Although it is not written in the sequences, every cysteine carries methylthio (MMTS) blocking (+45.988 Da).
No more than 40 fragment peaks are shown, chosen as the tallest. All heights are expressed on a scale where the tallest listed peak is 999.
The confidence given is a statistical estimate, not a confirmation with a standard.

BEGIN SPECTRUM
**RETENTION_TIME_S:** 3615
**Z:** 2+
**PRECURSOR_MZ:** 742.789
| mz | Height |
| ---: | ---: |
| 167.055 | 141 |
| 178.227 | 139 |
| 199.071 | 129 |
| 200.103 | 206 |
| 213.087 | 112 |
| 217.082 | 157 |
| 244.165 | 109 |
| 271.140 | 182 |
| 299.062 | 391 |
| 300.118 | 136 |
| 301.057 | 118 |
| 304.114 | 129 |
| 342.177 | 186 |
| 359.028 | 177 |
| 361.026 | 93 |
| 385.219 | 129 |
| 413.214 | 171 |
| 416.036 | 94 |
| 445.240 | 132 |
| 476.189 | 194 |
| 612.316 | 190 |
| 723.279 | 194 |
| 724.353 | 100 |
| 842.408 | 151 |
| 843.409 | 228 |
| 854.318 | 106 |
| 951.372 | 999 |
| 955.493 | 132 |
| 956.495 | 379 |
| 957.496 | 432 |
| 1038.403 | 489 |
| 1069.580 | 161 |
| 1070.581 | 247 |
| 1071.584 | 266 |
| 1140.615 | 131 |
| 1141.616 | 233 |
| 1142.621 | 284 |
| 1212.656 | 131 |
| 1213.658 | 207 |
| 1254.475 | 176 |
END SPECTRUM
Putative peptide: ETSESPMCESNPK
Assignment confidence: 99%
Mods: only the fixed ones
Chemical formula: C57H93N15O25S3
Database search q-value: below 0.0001
Residues whose order the peaks leave open: E1-T2, S3-E4, C8-E9, S10-N11, P12-K13
Assignments: 213.087 [b2-H2O]; 244.165 [y2]; 300.118 [b3-H2O]; 304.114 [internal-SES]; 445.240 [y4]; 476.189 [y8 2+]; 723.279 [y6]; 854.318 [y7]; 951.372 [y8]; 1038.403 [y9]; 1254.475 [y11]

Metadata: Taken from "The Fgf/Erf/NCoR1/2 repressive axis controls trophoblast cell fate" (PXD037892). Origin (species): Mus musculus. Experimental condition: strain: TSGFP trophoblast stem cell line; material: trophoblast stem cells; genotype: Tbl1x-3xFlag overexpression; treatment: PD0325901; dose: 3 µM; extract: anti-FLAG co-immunoprecipitation of nuclear extract, on-bead digest; method: Orbitrap Fusion Lumos. Protease: trypsin. Dissociation method: HCD.